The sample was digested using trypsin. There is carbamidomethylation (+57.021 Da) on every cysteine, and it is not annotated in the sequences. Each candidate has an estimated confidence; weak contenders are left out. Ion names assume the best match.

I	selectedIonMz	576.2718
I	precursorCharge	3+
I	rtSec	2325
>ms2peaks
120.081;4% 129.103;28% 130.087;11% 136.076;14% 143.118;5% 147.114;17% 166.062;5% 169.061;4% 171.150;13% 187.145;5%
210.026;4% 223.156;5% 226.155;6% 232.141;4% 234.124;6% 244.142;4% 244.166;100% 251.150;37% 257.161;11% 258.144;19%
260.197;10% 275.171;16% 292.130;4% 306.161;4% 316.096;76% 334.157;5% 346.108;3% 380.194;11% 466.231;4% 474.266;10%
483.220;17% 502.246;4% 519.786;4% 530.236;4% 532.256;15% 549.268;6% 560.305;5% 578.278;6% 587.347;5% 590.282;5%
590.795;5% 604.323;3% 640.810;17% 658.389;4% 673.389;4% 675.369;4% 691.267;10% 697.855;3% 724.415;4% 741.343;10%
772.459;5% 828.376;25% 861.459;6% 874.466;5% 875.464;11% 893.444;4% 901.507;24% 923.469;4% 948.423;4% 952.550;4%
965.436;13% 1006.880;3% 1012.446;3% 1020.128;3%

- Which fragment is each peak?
  147.114,y1
275.171,y2
578.278,y5
741.343,y6
828.376,y7
965.436,y8
483.220,y8²⁺
590.282,y10²⁺
640.810,y11²⁺
129.103,y1-H2O
130.087,y1-NH3
257.161,y2-H2O
258.144,y2-NH3
169.061,b2-H2O
316.096,b3-H2O
136.076,imm Y

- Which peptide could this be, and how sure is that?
  1. EGM[Oxidation]LTTIHSYTSDQK (confidence 0.99)
Probable second peptide in the scan: LHEVLANDLK, 2+, precursor 576.32. Ions: b2 251.150, y2 260.197, b3 380.194, y5 560.305, y6 673.389, y7 772.459